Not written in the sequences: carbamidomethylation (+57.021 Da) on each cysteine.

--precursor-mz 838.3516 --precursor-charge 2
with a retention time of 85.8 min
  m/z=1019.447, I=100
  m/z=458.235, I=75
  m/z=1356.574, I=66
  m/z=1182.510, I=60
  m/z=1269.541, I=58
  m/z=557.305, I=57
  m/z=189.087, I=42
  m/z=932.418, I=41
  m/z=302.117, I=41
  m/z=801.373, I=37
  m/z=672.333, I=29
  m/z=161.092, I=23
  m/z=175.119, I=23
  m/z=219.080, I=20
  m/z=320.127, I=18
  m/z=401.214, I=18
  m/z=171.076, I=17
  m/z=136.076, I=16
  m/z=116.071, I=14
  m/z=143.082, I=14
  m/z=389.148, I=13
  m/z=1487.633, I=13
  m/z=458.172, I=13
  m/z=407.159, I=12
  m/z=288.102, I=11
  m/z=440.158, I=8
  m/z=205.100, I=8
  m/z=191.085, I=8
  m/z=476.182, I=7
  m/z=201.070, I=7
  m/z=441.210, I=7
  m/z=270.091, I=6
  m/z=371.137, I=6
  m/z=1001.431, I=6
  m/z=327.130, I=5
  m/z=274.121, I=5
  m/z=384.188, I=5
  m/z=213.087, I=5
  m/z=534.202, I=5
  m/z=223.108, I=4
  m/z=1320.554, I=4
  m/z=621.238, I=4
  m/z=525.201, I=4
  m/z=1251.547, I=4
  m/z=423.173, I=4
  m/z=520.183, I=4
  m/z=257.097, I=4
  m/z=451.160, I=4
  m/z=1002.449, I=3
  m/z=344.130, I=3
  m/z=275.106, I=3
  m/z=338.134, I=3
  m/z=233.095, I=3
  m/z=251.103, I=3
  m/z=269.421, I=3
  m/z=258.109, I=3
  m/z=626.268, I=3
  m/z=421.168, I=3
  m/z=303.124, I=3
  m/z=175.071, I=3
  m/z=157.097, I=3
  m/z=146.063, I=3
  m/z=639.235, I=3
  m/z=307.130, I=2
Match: STMSSYSMEDVGPER (prob. 0.99)
Mods: none
Molecular formula: C67H106N18O28S2
Monoisotopic mass: 1674.6865 Da
Mass error: +1.3 ppm
Share of listed intensity explained: 83%
Bonds covered: 12 of 14
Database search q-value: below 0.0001
Taxon: Leishmania tarentolae
Neutral mass: 1674.689 Da
Peak labels:
  m/z=1019.447, I=100 y9
  m/z=458.235, I=75 y4
  m/z=1356.574, I=66 y12
  m/z=1182.510, I=60 y10
  m/z=1269.541, I=58 y11
  m/z=557.305, I=57 y5
  m/z=189.087, I=42 b2
  m/z=932.418, I=41 y8
  m/z=302.117, I=41 b3-H2O
  m/z=801.373, I=37 y7
  m/z=672.333, I=29 y6
  m/z=161.092, I=23 a2
  m/z=175.119, I=23 y1
  m/z=219.080, I=20 internal MS
  m/z=320.127, I=18 b3
  m/z=401.214, I=18 y3
  m/z=171.076, I=17 b2-H2O
  m/z=136.076, I=16 Imm-Y
  m/z=116.071, I=14 none
  m/z=143.082, I=14 none
  m/z=389.148, I=13 b4-H2O
  m/z=1487.633, I=13 none
  m/z=458.172, I=13 none
  m/z=407.159, I=12 b4
  m/z=288.102, I=11 none
  m/z=440.158, I=8 none
  m/z=205.100, I=8 internal TM-CO
  m/z=191.085, I=8 internal MS-CO
  m/z=476.182, I=7 b5-H2O
  m/z=201.070, I=7 internal MS-H2O
  m/z=441.210, I=7 y4-NH3
  m/z=270.091, I=6 none
  m/z=371.137, I=6 none
  m/z=1001.431, I=6 y9-H2O
  m/z=327.130, I=5 none
  m/z=274.121, I=5 none
  m/z=384.188, I=5 y3-NH3
  m/z=213.087, I=5 none
  m/z=534.202, I=5 none
  m/z=223.108, I=4 internal SY-CO
  m/z=1320.554, I=4 none
  m/z=621.238, I=4 none
  m/z=525.201, I=4 none
  m/z=1251.547, I=4 none
  m/z=423.173, I=4 none
  m/z=520.183, I=4 none
  m/z=257.097, I=4 none
  m/z=451.160, I=4 none
  m/z=1002.449, I=3 none
  m/z=344.130, I=3 none
  m/z=275.106, I=3 none
  m/z=338.134, I=3 internal SSY
  m/z=233.095, I=3 internal TM
  m/z=251.103, I=3 internal SY
  m/z=269.421, I=3 none
  m/z=258.109, I=3 none
  m/z=626.268, I=3 y11-H2O++
  m/z=421.168, I=3 none
  m/z=303.124, I=3 none
  m/z=175.071, I=3 internal SS
  m/z=157.097, I=3 internal VG
  m/z=146.063, I=3 none
  m/z=639.235, I=3 none
  m/z=307.130, I=2 none

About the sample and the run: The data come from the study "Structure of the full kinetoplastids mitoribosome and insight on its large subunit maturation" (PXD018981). The study's record names Leishmania tarentolae and Trypanosoma cruzi cruzi. Cleavage enzyme: trypsin. MS instrument: Q Exactive.